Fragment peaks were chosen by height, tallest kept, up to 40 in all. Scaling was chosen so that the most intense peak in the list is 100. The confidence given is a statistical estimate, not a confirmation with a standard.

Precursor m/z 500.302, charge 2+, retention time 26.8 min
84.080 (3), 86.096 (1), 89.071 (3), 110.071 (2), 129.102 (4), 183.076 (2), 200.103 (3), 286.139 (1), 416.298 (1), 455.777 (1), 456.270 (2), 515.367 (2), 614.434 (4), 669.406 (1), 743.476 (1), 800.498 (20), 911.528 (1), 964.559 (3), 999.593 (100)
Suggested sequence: AQGEVVRKL (confidence 0.98)
Formula: C43H78N14O13
Theoretical neutral mass: 998.5873 Da
Matched intensity: 92%
Backbone bonds with an ion: 5 of 8
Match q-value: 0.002
From protein: Bifunctional glutamate/proline--tRNA ligase (EPRS1, P07814)
Location: 832-840
Observed mass: 998.589 Da
What each peak is: imm K-NH3 at 84.080, imm L/I at 86.096, b2-NH3 at 183.076, b2 at 200.103, GEV internal at 286.139, y3 at 416.298, y8-H2O^2 at 455.777, y8-NH3^2 at 456.270, y4 at 515.367, y5 at 614.434, y6 at 743.476, y7 at 800.498, y8-NH3 at 911.528, precursor at 999.593

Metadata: The biological material was derived from Homo sapiens. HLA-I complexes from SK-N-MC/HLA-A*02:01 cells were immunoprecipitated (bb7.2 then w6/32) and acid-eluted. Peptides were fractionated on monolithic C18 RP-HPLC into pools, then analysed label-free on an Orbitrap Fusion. Sample details: run type: fraction series; strain: SK-N-MC expressing HLA-A*02:01; material: cells; health: Ewing sarcoma; treatment: untreated; extract: HLA class I peptides (bb7.2 immunoprecipitation); fraction: 2. The experiment did not involve protease digestion of the sample. Recorded on Orbitrap Fusion.